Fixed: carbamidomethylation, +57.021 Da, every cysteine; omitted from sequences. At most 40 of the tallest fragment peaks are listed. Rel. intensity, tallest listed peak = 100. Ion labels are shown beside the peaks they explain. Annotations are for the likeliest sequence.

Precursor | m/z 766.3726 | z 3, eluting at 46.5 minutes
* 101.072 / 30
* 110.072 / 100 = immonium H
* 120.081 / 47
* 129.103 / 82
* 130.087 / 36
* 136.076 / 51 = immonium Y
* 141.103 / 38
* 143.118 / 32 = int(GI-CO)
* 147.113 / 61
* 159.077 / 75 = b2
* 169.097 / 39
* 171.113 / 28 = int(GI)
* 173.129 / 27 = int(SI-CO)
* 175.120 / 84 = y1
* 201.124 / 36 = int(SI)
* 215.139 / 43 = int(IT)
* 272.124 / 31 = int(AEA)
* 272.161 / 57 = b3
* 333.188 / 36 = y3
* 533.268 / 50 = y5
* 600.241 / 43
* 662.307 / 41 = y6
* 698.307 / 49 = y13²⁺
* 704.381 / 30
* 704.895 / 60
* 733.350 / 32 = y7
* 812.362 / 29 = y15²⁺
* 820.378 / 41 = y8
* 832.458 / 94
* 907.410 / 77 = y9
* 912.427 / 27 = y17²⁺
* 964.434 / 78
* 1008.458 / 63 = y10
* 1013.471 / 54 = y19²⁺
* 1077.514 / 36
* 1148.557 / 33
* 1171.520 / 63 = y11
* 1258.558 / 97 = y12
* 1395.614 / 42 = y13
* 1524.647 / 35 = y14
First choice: TGITTSIVEHSYTSSAEAEASR (90%)
Molecular formula: C95H153N27O39; Theoretical neutral mass: 2296.0819 Da; Precursor error: +6.1 ppm; Matched intensity: 65%; Source protein: Apolipoprotein L3 (APOL3, O95236); Position in protein: 233-254; Measured neutral mass: 2296.096 Da; Order not fixed by the main ion series: T1-G2, S6-I7, A18-E19, A20-S21

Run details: The sample analysed here came from Homo sapiens. Sample conditions: material: liver tissue; method: LC-MS/MS, Q Exactive HF. Ion dissociation was performed by HCD.